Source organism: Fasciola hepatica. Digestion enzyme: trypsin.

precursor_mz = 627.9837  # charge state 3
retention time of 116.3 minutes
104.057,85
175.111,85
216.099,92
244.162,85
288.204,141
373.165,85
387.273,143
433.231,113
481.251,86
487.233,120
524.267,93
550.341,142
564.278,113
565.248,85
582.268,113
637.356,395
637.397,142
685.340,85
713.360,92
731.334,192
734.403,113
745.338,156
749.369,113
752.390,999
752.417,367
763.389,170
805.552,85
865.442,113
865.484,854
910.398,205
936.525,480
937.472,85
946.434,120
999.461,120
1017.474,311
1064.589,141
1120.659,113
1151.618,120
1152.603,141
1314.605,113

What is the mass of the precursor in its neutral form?
1880.929 Da, which is the difference m/z − 1.00728 multiplied by 3.

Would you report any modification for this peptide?
No modifications to list.

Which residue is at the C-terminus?
Arginine, i.e. R.

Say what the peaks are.
y(2): 288.204
y(3): 387.273
y(4): 550.341
y(5): 637.356
y(6): 752.390
y(7): 865.484
y(8): 936.525
y(9): 1064.589
y(10): 1151.618
y(13)(2+): 749.369
b(7): 731.334
b(9): 946.434
b(10): 1017.474
y(9)-NH3(2+): 524.267
b(5)-H2O: 481.251
b(10)-H2O: 999.461
b(13)-H2O: 1314.605
int NT: 216.099

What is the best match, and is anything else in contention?
EAALNTMSQALDSYVIR
P(correct): 0.99

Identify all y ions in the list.
y2, y3, y4, y5, y6, y7, y8, y9, y10 and y13.

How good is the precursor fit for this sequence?
With a calculated m/z of 627.9840, the error comes to -0.5 ppm.